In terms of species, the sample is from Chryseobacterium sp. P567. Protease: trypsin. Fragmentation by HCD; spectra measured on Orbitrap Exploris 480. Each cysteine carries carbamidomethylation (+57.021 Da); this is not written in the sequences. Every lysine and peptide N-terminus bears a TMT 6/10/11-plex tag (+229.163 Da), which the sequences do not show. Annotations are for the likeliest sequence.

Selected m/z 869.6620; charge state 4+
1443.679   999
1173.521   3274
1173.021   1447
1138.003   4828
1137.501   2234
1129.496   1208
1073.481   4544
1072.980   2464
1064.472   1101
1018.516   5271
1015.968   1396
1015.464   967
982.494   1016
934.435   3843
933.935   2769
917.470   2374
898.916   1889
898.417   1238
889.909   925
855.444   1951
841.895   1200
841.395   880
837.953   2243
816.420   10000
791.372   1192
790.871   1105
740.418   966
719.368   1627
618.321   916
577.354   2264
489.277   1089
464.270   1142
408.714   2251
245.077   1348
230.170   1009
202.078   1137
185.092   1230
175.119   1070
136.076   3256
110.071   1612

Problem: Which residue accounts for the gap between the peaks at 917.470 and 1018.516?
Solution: The gap is 101.046, which matches threonine (T), residue mass 101.048.

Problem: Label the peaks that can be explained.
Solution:
110.071	H immonium
136.076	Y immonium
175.119	y1
230.170	intact tag
245.077	int DE
408.714	y7 2+
464.270	b2
489.277	y4
577.354	b3
618.321	y5
719.368	y6
740.418	b4
790.871	b11 2+
791.372	b11 2+ isotope
816.420	y7
841.395	b12 2+
841.895	b12 2+ isotope
855.444	b5
889.909	b13-NH3 2+
898.417	b13 2+
898.916	b13 2+ isotope
917.470	y8
933.935	b14 2+
934.435	b14 2+ isotope
1015.464	b15 2+
1015.968	b15 2+ isotope
1018.516	y9
1064.472	b16-NH3 2+
1072.980	b16 2+
1073.481	b16 2+ isotope
1137.501	b17 2+
1138.003	b17 2+ isotope
1173.021	b18 2+
1173.521	b18 2+ isotope
1443.679	b10

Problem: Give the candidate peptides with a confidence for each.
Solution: YAIYDNCNSLHTNAYDEAITTPTEQSVR (0.99)

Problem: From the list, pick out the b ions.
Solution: b2, b3, b4, b5, b10, b11, b12, b13, b14, b15, b16, b17 and b18.

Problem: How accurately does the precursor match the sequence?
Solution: Calc. m/z 869.6623, error -0.3 ppm.

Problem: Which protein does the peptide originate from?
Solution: Fused isobutyryl-CoA mutase (icmF, A0A1Z3W583, Chryseobacterium indologenes), residues 911 to 938 (shared; other genes: 1).